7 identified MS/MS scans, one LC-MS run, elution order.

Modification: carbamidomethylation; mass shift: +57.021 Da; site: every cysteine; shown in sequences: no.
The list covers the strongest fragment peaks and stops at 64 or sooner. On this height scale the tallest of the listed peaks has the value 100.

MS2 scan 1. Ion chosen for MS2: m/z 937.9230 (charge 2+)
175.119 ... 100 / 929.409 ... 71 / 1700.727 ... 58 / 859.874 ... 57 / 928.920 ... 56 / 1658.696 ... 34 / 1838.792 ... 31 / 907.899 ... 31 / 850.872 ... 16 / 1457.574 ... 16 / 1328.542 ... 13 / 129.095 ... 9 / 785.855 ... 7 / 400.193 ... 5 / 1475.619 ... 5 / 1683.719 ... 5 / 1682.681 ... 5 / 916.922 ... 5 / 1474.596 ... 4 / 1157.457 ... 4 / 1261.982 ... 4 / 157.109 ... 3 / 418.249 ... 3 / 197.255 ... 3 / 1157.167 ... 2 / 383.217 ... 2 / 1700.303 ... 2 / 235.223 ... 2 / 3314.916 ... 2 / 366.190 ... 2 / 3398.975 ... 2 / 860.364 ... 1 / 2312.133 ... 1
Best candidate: RNEFGSSNYGSEESRR
Conf.: probable
Modified residues: none; Share of listed intensity explained: 72%; Backbone bonds with an ion: 5 of 15; Source protein: Uncharacterized protein (SMACR_00823, A0A8S9A2A6)
Annotation:
157.109: y1-H2O
175.119: y1
400.193: b3
418.249: y3
850.872: b15^2
859.874: y15^2
928.920: prec-H2O^2
929.409: prec-NH3^2
1328.542: b12
1457.574: b13
1683.719: b15-NH3
1700.727: b15

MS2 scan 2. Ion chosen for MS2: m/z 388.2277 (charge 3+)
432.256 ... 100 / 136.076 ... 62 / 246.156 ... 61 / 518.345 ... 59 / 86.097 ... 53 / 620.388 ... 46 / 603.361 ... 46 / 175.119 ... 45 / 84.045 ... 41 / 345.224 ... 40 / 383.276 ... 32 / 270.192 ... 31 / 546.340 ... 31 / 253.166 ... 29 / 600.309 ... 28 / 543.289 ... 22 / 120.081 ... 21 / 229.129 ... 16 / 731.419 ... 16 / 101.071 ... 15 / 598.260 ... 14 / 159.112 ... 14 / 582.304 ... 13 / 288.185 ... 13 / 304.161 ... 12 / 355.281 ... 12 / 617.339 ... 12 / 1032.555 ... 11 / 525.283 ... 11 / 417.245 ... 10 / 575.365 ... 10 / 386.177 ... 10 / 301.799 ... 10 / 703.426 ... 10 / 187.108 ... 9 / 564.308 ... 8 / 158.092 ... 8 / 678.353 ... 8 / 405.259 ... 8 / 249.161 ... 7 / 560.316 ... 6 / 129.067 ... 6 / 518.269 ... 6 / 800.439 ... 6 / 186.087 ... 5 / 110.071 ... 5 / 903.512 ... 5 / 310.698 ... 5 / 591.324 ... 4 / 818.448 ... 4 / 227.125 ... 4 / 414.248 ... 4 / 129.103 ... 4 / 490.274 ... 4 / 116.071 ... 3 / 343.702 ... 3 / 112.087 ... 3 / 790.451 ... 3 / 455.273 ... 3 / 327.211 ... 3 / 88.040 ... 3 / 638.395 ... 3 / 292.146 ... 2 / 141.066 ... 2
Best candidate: IRLYGQSVAR
Conf.: confident
Modified residues: none; Share of listed intensity explained: 77%; Backbone bonds with an ion: 8 of 9; Source protein: Rab GDP dissociation inhibitor (SMACR_01701, A0A8S9A132)
Annotation:
84.045: Q-NH3 immonium
86.097: L/I immonium
101.071: Q immonium
112.087: R-NH3 immonium
136.076: Y immonium
158.092: y1-NH3
159.112: internal-SV-CO
175.119: y1
186.087: internal-GQ
187.108: internal-SV
229.129: y2-NH3
246.156: y2
253.166: b2-NH3
270.192: b2
327.211: y3-H2O
345.224: y3
355.281: a3
383.276: b3
414.248: y4-H2O
432.256: y4
490.274: internal-RLYG
518.345: a4
543.289: y5-NH3
546.340: b4
560.316: y5
575.365: a5
600.309: y6-NH3
603.361: b5
617.339: y6
703.426: a6
731.419: b6
790.451: a7
800.439: b7-H2O
818.448: b7
1032.555: y9-NH3

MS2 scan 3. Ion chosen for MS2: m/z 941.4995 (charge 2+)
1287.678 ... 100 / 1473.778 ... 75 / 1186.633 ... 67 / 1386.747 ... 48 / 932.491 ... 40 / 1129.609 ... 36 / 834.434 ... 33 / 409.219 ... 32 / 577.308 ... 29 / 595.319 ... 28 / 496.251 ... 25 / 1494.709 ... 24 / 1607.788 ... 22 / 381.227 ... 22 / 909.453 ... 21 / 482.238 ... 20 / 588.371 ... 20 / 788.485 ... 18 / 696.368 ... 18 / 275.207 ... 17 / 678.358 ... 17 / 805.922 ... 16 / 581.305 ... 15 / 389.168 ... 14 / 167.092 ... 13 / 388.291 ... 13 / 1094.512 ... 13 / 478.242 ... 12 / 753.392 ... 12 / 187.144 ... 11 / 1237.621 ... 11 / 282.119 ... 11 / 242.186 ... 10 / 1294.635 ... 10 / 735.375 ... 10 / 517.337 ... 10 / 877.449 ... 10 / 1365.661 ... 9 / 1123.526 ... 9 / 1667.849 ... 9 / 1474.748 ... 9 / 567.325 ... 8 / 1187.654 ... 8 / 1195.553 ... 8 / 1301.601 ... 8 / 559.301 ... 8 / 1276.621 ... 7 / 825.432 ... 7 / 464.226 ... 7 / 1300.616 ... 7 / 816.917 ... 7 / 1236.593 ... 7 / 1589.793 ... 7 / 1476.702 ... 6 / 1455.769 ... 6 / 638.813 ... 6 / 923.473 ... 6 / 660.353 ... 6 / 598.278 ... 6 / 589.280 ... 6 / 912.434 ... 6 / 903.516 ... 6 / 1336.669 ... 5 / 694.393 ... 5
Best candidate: TIGHSVTGPEDTVAELKK
Conf.: confident
Modified residues: none; Share of listed intensity explained: 82%; Backbone bonds with an ion: 14 of 17; Source protein: Phosphomannomutase (SMACR_00611, A0A8S8ZKK7)
Annotation:
187.144: a2
242.186: internal-LK
275.207: y2
282.119: internal-GHS
381.227: a4
388.291: y3
409.219: b4
478.242: b5-H2O
496.251: b5
517.337: y4
567.325: a6
577.308: b6-H2O
588.371: y5
589.280: b12-H2O^2
595.319: b6
598.278: b12^2
638.813: b13-H2O^2
678.358: b7-H2O
696.368: b7
735.375: b8-H2O
753.392: b8
788.485: y7
805.922: y15^2
825.432: y16-H2O^2
834.434: y16^2
903.516: y8
932.491: prec-H2O^2
1094.512: b11
1129.609: y10
1186.633: y11
1195.553: b12
1276.621: b13-H2O
1287.678: y12
1294.635: b13
1365.661: b14
1386.747: y13
1455.769: y14-H2O
1473.778: y14
1476.702: b15-H2O
1494.709: b15
1589.793: b16-H2O
1607.788: b16
1667.849: y16

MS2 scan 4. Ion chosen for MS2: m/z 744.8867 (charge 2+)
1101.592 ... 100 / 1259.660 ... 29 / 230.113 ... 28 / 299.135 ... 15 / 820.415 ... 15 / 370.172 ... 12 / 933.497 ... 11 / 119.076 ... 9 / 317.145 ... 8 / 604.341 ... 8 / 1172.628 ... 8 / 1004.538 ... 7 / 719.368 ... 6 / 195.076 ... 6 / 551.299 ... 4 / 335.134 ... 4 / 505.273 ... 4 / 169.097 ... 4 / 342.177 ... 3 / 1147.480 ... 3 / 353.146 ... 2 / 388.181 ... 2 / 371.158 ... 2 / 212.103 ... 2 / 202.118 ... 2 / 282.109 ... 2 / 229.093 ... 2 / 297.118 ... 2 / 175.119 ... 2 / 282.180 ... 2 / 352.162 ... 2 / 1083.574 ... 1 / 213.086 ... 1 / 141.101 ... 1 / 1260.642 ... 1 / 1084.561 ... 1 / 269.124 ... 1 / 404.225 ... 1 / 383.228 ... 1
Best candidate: TQSAPALTDVTQTR
Conf.: confident
Modified residues: none; Share of listed intensity explained: 89%; Backbone bonds with an ion: 11 of 13; Source protein: Histidine kinase group protein (SMACR_00215, A0A8S9A4P1)
Annotation:
141.101: internal-AP-CO
169.097: internal-AP
175.119: y1
202.118: a2
212.103: b2-H2O
213.086: b2-NH3
230.113: b2
282.180: internal-PAL
299.135: b3-H2O
317.145: b3
370.172: b4-H2O
371.158: b4-NH3
383.228: internal-PALT
388.181: b4
404.225: y3
505.273: y4
551.299: y10^2
604.341: y5
719.368: y6
820.415: y7
933.497: y8
1004.538: y9
1083.574: y10-H2O
1084.561: y10-NH3
1101.592: y10
1172.628: y11
1259.660: y12

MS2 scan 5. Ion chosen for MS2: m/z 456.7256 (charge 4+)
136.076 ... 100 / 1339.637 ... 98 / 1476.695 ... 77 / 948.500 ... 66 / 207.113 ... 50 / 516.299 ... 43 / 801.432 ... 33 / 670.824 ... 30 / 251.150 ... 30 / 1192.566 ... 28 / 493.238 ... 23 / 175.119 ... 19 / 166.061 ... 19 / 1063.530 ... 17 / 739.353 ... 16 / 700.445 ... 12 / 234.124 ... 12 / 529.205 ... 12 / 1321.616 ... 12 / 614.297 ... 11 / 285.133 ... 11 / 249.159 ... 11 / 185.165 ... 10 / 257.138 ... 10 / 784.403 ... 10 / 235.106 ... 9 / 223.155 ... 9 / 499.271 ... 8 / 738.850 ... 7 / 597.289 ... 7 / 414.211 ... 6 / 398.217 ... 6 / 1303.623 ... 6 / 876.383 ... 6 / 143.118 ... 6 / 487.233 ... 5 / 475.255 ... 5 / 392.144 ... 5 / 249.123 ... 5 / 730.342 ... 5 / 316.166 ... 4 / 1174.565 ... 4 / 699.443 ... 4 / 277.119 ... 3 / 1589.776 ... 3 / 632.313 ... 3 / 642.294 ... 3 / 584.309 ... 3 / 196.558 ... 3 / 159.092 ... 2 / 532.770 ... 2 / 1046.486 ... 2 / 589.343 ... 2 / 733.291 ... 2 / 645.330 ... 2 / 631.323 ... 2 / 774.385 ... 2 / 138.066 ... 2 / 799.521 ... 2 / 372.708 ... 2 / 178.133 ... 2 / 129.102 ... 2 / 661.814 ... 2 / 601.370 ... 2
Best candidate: AYIHFEDFGLDNARR
Conf.: confident
Modified residues: none; Share of listed intensity explained: 79%; Backbone bonds with an ion: 11 of 14; Source protein: Malic enzyme (SMACR_00563, A0A8S9A138)
Annotation:
136.076: Y immonium
175.119: y1
207.113: a2
223.155: internal-IH-CO
234.124: b4-H2O^2
235.106: b2
249.123: internal-FE-CO
251.150: internal-IH
257.138: internal-HF-CO
277.119: internal-FE
285.133: internal-HF
316.166: y5^2
372.708: y6^2
392.144: internal-FED
398.217: internal-IHF
414.211: internal-YIH
499.271: y4-NH3
516.299: y4
529.205: internal-HFED
597.289: b10^2
631.323: y5
632.313: b5
661.814: y11-NH3^2
730.342: y12-NH3^2
738.850: y12^2
784.403: y7-NH3
801.432: y7
876.383: b7
948.500: y8
1063.530: y9
1174.565: y10-H2O
1192.566: y10
1321.616: y11-H2O
1339.637: y11
1476.695: y12
1589.776: y13

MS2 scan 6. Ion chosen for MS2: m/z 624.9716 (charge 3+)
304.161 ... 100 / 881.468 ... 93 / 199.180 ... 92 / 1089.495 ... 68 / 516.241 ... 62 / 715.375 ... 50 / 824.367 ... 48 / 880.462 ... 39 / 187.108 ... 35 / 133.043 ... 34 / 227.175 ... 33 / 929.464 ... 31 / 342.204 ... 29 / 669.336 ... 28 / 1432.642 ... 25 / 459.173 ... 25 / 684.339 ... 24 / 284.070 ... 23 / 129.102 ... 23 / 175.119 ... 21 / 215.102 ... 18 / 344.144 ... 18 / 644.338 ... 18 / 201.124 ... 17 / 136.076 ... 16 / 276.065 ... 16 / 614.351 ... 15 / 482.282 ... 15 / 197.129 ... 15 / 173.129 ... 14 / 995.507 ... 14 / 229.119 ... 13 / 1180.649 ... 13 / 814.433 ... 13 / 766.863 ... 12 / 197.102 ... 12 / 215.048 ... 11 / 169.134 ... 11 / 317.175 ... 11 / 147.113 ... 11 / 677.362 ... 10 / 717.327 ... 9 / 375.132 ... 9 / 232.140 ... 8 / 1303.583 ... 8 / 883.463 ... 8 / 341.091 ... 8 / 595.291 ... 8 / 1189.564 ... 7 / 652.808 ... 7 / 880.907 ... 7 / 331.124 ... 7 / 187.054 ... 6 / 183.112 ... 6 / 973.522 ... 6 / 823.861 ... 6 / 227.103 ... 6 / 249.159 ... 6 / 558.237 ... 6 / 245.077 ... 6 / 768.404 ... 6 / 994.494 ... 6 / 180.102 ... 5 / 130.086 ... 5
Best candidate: LLDVEDVCDVAKPDER
Conf.: confident
Modified residues: only the fixed ones; Share of listed intensity explained: 56%; Backbone bonds with an ion: 12 of 15; Source protein: Alpha-actinin (SMACR_02191, A0A8S8ZRK7)
Annotation:
133.043: C(cam) immonium
175.119: y1
187.108: internal-DV-CO
199.180: a2
201.124: internal-LD-CO
215.102: internal-DV
227.175: b2
229.119: internal-LD
245.077: internal-ED
276.065: internal-CD
304.161: y2
342.204: b3
344.144: internal-DVE
375.132: internal-DVC
459.173: internal-DVED
516.241: y4
644.338: y5
715.375: y6
814.433: y7
823.861: y14^2
929.464: y8
1089.495: y9
1303.583: y11
1432.642: y12

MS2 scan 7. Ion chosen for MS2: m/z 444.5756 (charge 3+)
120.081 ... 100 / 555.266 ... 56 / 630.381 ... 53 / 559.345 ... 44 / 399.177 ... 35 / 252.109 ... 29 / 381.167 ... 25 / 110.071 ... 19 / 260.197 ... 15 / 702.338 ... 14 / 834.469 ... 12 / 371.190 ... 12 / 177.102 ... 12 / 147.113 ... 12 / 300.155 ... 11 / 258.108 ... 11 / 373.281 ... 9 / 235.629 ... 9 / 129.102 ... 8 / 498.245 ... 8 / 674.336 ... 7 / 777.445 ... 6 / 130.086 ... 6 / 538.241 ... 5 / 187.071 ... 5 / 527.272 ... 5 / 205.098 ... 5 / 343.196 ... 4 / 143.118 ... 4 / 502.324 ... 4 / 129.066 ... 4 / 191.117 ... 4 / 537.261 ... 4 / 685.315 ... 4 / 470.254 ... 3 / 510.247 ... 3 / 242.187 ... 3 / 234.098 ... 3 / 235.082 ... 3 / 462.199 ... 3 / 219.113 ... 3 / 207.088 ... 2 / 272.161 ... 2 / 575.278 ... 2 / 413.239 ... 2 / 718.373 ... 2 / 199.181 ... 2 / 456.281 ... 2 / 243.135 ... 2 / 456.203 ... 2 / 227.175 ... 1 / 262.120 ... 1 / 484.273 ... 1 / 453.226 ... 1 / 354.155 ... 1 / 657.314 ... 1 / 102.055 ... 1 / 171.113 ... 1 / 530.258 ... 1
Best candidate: HNFVGFAGEILK
Conf.: confident
Modified residues: none; Share of listed intensity explained: 93%; Backbone bonds with an ion: 10 of 11; Source protein: Ubiquitin carboxyl-terminal hydrolase (SMACR_02561, A0A8S8ZF61)
Annotation:
102.055: E immonium
110.071: H immonium
120.081: F immonium
129.066: internal-AG
129.102: y1-H2O
130.086: y1-NH3
147.113: y1
177.102: internal-GF-CO
187.071: internal-GE
191.117: internal-FA-CO
199.181: internal-IL-CO
205.098: internal-GF
219.113: internal-FA
227.175: internal-IL
234.098: b2-H2O
235.082: b2-NH3
242.187: y2-H2O
243.135: internal-EI
252.109: b2
258.108: internal-AGE
260.197: y2
262.120: internal-NF
300.155: internal-GEI
371.190: internal-AGEI
373.281: y3
381.167: b3-H2O
399.177: b3
413.239: internal-GEIL
470.254: a4
498.245: b4
502.324: y4
527.272: a5
537.261: b5-H2O
538.241: b5-NH3
555.266: b5
559.345: y5
630.381: y6
674.336: a6
685.315: b6-NH3
702.338: b6
777.445: y7
834.469: y8

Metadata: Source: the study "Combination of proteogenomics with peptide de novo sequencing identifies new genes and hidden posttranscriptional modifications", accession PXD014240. Organism of origin: Sordaria macrospora. Experimental condition: strain: R19027 (wild type); genotype: wild type; genome: PRJNA391581; material: mycelium; time: 7 days; medium: BMM liquid medium; method: trypsin digestion, pH 8. Digest: trypsin.